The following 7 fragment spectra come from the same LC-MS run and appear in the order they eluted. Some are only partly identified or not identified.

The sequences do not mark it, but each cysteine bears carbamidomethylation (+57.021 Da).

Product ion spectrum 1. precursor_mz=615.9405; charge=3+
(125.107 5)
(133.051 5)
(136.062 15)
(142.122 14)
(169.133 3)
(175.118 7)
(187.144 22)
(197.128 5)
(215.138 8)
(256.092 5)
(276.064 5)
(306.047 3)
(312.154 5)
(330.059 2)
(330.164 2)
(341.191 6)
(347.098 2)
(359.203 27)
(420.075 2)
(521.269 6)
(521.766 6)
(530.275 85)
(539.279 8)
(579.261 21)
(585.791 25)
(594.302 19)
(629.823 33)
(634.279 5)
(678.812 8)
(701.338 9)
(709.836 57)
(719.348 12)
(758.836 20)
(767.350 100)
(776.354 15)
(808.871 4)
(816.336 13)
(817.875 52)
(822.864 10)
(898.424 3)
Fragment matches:
y1 175.118
y3 359.203
y10²⁺ 579.261
y12²⁺ 678.812
y14²⁺ 816.336
b2 215.138
b3 330.164
y3-H2O 341.191
y7-H3PO4 719.348
y10-H3PO4²⁺ 530.275
y11-H3PO4²⁺ 594.302
y11-H2O²⁺ 634.279
y12-H3PO4²⁺ 629.823
y13-H3PO4²⁺ 709.836
y14-H3PO4²⁺ 767.350
y15-H3PO4²⁺ 817.875
b2-H2O 197.128
b3-H2O 312.154
a2 187.144
int(DC) 276.064
int(DCA) 347.098
Top candidate: LTDCAQPSRPHGS(ph)PSR
Probability correct: 0.95
Also possible: -
Mods: phosphorylation on S13
Intensity explained: 76%
Bond coverage: 6 of 15
Species: Homo sapiens
Peptide ends: one end was not made by the enzyme

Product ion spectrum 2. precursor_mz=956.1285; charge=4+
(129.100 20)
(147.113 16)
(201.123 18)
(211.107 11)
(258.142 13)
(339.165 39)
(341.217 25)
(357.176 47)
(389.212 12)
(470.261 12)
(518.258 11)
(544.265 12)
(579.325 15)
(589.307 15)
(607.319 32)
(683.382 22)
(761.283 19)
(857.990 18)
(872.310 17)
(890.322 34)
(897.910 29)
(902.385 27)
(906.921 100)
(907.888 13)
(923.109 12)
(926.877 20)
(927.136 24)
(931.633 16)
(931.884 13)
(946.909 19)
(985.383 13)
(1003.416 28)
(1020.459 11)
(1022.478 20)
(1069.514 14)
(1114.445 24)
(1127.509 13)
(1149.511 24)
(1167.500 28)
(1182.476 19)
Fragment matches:
y1 147.113
y3 389.212
y4 518.258
y5 761.283
y6 890.322
y7 1003.416
b3 357.176
b4 470.261
b5 607.319
b10 1149.511
y2-NH3 258.142
y6-H2O 872.310
y7-H2O 985.383
y8-H2O 1114.445
b2-H2O 211.107
b3-H2O 339.165
b5-H2O 589.307
b19-H3PO4²⁺ 1022.478
a2 201.123
a5 579.325
precursor-H3PO4⁴⁺ 931.633
int(VQI) 341.217
precursor-H3PO4⁴⁺ iso1 931.884
Top candidate: EVQIHPDSDQIS(ph)GLHGNSFHS(ph)EDEIEY(ph)ENQK
Probability correct: 0.30
Also possible: EVQIHPDSDQISGLHGNS(ph)FHS(ph)EDEIEY(ph)ENQK - 0.25; EVQIHPDSDQIS(ph)GLHGNS(ph)FHSEDEIEY(ph)ENQK - 0.15; EVQIHPDS(ph)DQISGLHGNSFHS(ph)EDEIEY(ph)ENQK - 0.05
The doubt is over which residue is modified.

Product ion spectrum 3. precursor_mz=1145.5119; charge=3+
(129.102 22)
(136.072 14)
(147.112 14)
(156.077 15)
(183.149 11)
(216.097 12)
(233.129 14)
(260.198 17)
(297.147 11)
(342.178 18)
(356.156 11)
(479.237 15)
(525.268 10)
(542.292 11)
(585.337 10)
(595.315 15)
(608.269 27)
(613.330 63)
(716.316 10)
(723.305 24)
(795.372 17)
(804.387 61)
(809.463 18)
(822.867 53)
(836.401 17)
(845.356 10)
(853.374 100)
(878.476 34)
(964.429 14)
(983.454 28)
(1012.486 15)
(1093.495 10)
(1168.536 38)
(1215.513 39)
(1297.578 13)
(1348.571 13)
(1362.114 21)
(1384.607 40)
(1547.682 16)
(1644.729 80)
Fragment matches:
y3 342.178
y4 479.237
y6 723.305
y7 836.401
y8 983.454
y10 1168.536
y11 1297.578
y12 1384.607
y13 1547.682
y14 1644.729
y14²⁺ 822.867
b5 542.292
b6 613.330
y9-H2O 1093.495
b5-NH3 525.268
b6-H2O 595.315
b9-H3PO4 878.476
a6 585.337
int(SQ) 216.097
Top candidate: KADVQAPVS(ph)PSETSQANPYSEGQFLDEHHSV
Probability correct: 0.80
Also possible: KADVQAPVSPS(ph)ETSQANPYSEGQFLDEHHSV - 0.05; KADVQAPVSPSETS(ph)QANPYSEGQFLDEHHSV - 0.05
The doubt is over which residue is modified.
Species: Homo sapiens

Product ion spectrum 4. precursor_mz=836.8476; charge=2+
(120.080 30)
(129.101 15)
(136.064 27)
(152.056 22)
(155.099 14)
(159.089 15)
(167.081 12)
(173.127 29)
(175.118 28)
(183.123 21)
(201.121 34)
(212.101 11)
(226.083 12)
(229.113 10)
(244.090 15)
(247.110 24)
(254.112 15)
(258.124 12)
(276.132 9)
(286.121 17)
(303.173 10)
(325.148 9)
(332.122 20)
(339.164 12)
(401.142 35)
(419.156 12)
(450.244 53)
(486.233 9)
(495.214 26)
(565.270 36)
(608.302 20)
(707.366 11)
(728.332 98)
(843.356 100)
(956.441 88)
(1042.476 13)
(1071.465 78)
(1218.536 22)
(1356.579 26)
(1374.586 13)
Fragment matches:
y1 175.118
y2 303.173
y3 450.244
y4 565.270
y5 728.332
y6 843.356
y7 956.441
y8 1071.465
y9 1218.536
b2 201.121
y11-H3PO4 1374.586
a2 173.127
int(FQ) 276.132
Imm-F 120.080
Top candidate: LSS(ph)SFDLDYDFQR
Probability correct: 0.60
Also possible: LSSS(ph)FDLDYDFQR - 0.40
The doubt is over which residue is modified.
Species: Homo sapiens

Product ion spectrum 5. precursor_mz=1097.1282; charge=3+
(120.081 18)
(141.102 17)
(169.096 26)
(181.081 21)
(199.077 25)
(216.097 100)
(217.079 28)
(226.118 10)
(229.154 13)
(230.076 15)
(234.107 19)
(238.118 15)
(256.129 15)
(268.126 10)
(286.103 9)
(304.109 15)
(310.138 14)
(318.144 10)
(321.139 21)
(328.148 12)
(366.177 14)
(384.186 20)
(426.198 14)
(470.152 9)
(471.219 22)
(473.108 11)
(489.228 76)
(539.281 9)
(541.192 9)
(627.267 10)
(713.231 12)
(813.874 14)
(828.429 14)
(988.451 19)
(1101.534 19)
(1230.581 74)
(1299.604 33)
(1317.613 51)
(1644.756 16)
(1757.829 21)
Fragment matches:
y2 234.107
y3 321.139
y5 489.228
b7 828.429
b8 988.451
b9 1101.534
b10 1230.581
b11 1317.613
b14 1644.756
b15 1757.829
y2-H2O 216.097
y2-NH3 217.079
y3-NH3 304.109
y5-H2O 471.219
b3-H2O 318.144
b11-H2O 1299.604
b14-H2O²⁺ 813.874
int(PA-CO) 141.102
int(PA) 169.096
int(PAS-H2O) 238.118
int(PAS) 256.129
int(PTE-H2O) 310.138
int(PTE) 328.148
int(PASQ) 384.186
Imm-F 120.081
Top candidate: TSFLELHCLESPTELSQSSDS(ph)EAGDPASQS
Probability correct: 0.25
Also possible: TSFLELHCLESPTELSQSS(ph)DSEAGDPASQS - 0.25; TSFLELHCLESPTELSQS(ph)SDSEAGDPASQS - 0.25; TSFLELHCLESPTELS(ph)QSSDSEAGDPASQS - 0.10
The doubt is over which residue is modified.
Species: Homo sapiens

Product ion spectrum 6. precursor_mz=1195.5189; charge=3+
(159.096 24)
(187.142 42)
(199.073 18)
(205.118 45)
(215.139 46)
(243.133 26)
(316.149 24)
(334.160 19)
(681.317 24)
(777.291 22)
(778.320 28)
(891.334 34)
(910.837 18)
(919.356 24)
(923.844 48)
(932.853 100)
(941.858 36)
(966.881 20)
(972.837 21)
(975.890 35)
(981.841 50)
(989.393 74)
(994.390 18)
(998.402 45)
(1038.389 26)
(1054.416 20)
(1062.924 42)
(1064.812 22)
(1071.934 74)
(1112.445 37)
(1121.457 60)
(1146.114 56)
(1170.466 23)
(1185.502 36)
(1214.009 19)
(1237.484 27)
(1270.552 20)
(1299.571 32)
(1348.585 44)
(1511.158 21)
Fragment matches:
y2 205.118
y3 334.160
b20²⁺ 1170.466
y3-H2O 316.149
b7-H3PO4 778.320
b9-H3PO4 994.390
b11-H3PO4 1237.484
b14-H3PO4²⁺ 777.291
b16-H3PO4²⁺ 891.334
b17-H3PO4²⁺ 941.858
b17-H2O²⁺ 981.841
b18-H3PO4²⁺ 998.402
b18-H2O²⁺ 1038.389
b19-H3PO4²⁺ 1071.934
b20-H3PO4²⁺ 1121.457
b21-H3PO4²⁺ 1185.502
b22-H3PO4²⁺ 1214.009
b23-H3PO4²⁺ 1270.552
int(TI-CO) 187.142
int(TI) 215.139
int(IE) 243.133
Top candidate: DQGS(ph)RHDSEQDNSDNNTIFVQGLGENVTIESV
Probability correct: 0.75
Also possible: DQGSRHDS(ph)EQDNSDNNTIFVQGLGENVTIESV - 0.15
The doubt is over which residue is modified.
Species: Homo sapiens

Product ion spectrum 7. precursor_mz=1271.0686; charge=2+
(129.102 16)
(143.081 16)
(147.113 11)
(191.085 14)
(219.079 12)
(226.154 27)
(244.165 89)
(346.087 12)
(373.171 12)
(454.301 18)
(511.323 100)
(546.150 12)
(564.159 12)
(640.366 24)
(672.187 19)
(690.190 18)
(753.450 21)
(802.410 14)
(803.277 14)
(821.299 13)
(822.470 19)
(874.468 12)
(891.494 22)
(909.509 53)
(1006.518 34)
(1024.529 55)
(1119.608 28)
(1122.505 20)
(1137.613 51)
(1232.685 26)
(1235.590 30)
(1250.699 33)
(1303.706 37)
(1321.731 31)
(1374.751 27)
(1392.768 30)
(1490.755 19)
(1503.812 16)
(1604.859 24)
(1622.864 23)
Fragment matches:
y1 147.113
y2 244.165
y4 454.301
y5 511.323
y6 640.366
y7 753.450
y10 1122.505
y11 1235.590
y14 1490.755
b2 219.079
b5 564.159
b8 821.299
y1-H2O 129.102
y2-H2O 226.154
y8-H3PO4 822.470
y9-H3PO4 909.509
y10-H3PO4 1024.529
y11-H3PO4 1137.613
y12-H3PO4 1250.699
y13-H3PO4 1321.731
y14-H3PO4 1392.768
y16-H3PO4 1622.864
b5-H2O 546.150
a2 191.085
int(AA) 143.081
int(DDD) 346.087
int(DSGL) 373.171
Top candidate: SMDDDSGLTEAALLDSS(ph)LEGPLPK
Probability correct: 0.95
Also possible: -
Mods: phosphorylation on S17
Intensity explained: 73%
Bond coverage: 12 of 23
Species: Homo sapiens
Peptide ends: one end was not made by the enzyme

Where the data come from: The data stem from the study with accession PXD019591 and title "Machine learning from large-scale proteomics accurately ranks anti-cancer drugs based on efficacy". Organism: Homo sapiens. Conditions of this sample: material: cancer cell line. enzyme=trypsin. Instrument of acquisition: Q Exactive Plus.